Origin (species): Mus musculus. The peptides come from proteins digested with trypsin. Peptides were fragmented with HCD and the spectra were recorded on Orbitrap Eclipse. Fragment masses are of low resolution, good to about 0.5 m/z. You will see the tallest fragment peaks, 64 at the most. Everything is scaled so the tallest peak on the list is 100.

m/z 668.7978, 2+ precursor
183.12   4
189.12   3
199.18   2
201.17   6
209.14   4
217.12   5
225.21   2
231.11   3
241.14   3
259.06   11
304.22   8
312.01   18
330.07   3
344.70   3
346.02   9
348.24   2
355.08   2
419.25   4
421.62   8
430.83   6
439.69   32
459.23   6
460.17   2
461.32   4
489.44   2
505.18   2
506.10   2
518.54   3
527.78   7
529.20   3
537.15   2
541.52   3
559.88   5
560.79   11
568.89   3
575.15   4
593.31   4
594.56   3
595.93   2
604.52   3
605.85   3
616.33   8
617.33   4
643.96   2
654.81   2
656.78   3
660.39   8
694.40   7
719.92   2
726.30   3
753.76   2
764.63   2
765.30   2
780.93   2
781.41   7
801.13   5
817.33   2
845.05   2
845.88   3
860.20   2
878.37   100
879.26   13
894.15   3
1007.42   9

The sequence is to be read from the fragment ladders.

From precursor m/z 668.7978 and charge 2+, the neutral mass comes to 1335.581 Da.

y ladder from the C-terminus, baseline water + proton = 19.018:
y2 304.22: +285.20 = a gap (could be E + R, or V + W, in either order)
y3 419.25: +115.03 = D
y5 593.31: +174.06 = maybe S + S
y6 694.40: +101.09 = T
y7 781.41: +87.01 = S
y8 878.37: +96.96 = P
y9 1007.42: +129.05 = E
Gap between the last y ion and the whole peptide (MH+): 329.17 = an unresolved gap

b series, read from the N-terminus, beginning at a proton (1.007):
b2 201.17: +200.16 = a gap (could be A + E, or L/I + S, or T + V, in either order)
b4 459.23: +258.06 = maybe E + E

Across the two ladders, b 201.17 to the complement of y 1007.42: 129.01 = E

Reading, N- to C-terminus: <200.16>EEPST<174.06>D<285.20> (unresolved stretches are given as masses).

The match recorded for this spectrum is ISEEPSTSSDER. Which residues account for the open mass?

- IS: calculated 200.116, observed 200.16
- SS: calculated 174.064, observed 174.06
- ER: calculated 285.144, observed 285.20
The whole peptide comes to 1335.579 Da, against 1335.581 measured.

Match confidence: 0.99
Assignments: 183.12 b2-H2O; 201.17 b2; 304.22 y2; 419.25 y3; 439.69 y8++; 459.23 b4; 460.17 b4 isotope; 593.31 y5; 694.40 y6; 726.30 b7-H2O; 781.41 y7; 878.37 y8; 879.26 y8 isotope; 1007.42 y9